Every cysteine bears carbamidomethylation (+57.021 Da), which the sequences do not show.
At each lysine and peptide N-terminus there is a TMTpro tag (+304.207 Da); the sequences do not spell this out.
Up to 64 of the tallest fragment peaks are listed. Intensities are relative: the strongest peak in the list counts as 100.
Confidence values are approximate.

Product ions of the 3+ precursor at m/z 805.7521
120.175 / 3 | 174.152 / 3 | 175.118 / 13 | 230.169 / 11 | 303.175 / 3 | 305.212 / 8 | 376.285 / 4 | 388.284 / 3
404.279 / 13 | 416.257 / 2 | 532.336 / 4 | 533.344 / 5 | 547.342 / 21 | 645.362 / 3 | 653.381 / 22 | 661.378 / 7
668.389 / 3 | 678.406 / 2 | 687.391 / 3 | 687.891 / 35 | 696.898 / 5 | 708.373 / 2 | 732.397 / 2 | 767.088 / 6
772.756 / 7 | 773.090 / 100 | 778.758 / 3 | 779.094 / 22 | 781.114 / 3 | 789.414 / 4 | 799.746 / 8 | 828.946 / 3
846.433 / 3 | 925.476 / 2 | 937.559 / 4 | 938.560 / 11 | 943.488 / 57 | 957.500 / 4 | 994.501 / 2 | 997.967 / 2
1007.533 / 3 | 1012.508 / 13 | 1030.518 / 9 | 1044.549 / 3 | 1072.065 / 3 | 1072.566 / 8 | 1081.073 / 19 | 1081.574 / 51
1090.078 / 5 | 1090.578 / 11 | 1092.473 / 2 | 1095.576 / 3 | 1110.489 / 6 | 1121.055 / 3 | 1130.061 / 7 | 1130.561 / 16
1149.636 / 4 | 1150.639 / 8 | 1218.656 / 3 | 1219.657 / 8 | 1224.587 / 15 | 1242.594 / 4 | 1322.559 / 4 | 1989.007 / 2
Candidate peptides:
1. VQEKPDS(ph)PGGSTQIQR: very high
Molecular formula: C87[13C]14H170N25[15N]4O36P
Calculated mass: 2414.2452 Da
Error: -4.4 ppm
Share of listed intensity explained: 58%
Measured neutral mass: 2414.234 Da
Stretches of unproven order: P5-D6, T12-Q13
Matched peaks:
175.118,y1
303.175,y2
305.212,intact tag
376.285,a1
404.279,b1
416.257,y3
532.336,b2
547.342,b4²⁺
645.362,y5
653.381,b6²⁺
661.378,b3
687.891,b7-H3PO4²⁺
732.397,y6
773.090,precursor-H3PO4³⁺
789.414,y7
799.746,precursor-H2O³⁺
828.946,y13-H3PO4²⁺
846.433,y8
925.476,y9-H2O
943.488,y9
957.500,y15-H3PO4²⁺
997.967,y15-NH3²⁺
1012.508,y10-H3PO4
1092.473,y10-H2O
1110.489,y10
1121.055,b15²⁺
1224.587,y12-H3PO4
1322.559,y12

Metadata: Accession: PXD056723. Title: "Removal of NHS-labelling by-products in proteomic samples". The study covers Homo sapiens and Bos taurus. The study develops a post-labelling treatment to reverse over-labelling of serine, threonine and tyrosine residues by NHS-ester isobaric (TMT) reagents, aiming to improve identification and quantitation. A BSA/casein digest was treated with methanol, ammonium hydroxide, hydroxylamine or methylamine, and TMTpro-labelled Expi293 human cell peptides were quenched with Tris, hydroxylamine or methylamine, then pooled and phospho-enriched to test compatibility with phosphopeptides. Conditions of this sample: strain: Expi293; material: cell line tryptic peptides; treatment: pooled quench conditions; extract: phosphopeptide enriched (Zr IMAC); pooled channels: Tris, hydroxylamine, methylamine quench. Digested with trypsin. The mass spectrometer used was Orbitrap Ascend, with HCD as the fragmentation method.